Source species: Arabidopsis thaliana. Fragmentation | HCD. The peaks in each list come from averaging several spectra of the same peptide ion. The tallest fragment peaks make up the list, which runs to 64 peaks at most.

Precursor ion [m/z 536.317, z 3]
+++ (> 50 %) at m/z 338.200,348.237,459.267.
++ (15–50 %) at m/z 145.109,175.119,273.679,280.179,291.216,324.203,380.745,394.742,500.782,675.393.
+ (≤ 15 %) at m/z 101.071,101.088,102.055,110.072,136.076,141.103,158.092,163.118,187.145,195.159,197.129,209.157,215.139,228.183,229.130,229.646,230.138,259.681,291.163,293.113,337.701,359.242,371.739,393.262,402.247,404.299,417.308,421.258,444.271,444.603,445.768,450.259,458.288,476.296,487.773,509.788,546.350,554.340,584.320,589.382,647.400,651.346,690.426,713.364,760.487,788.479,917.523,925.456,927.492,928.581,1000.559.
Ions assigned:
mz,ion
338.200,b3++
459.267,b5++
348.237,y2
291.216,y1
394.742,b4++
500.782,b6-H2O++
145.109,intact tag
675.393,b3
273.679,b2++
458.288,y3-H2O
476.296,y3
187.145,int. TL-CO
589.382,y4
509.788,b6++
788.479,b4
546.350,b2
917.523,b5
690.426,y5
102.055,imm. E
209.157,b1++
647.400,a3
1000.559,b6-H2O
101.071,imm. Q
215.139,int. TL
760.487,a4
417.308,b1
450.259,b5-H2O++
197.129,int. TL-H2O
230.138,y3-NH3++
Assignment: [iTRAQ4plex]-K[iTRAQ4plex]EELETLQGK[iTRAQ4plex] (99%)
PTMs: an iTRAQ 4-plex tag on the N-terminus, an iTRAQ 4-plex tag on K1 and an iTRAQ 4-plex tag on K10; Formula: C62[13C]9H123N16[15N]3O22; Calculated mass: 1605.9303 Da; Share of listed intensity explained: 64%; Protein: Lipoxygenase 2, chloroplastic (LOX2, P38418); Position in protein: 217-226; Organism: Arabidopsis thaliana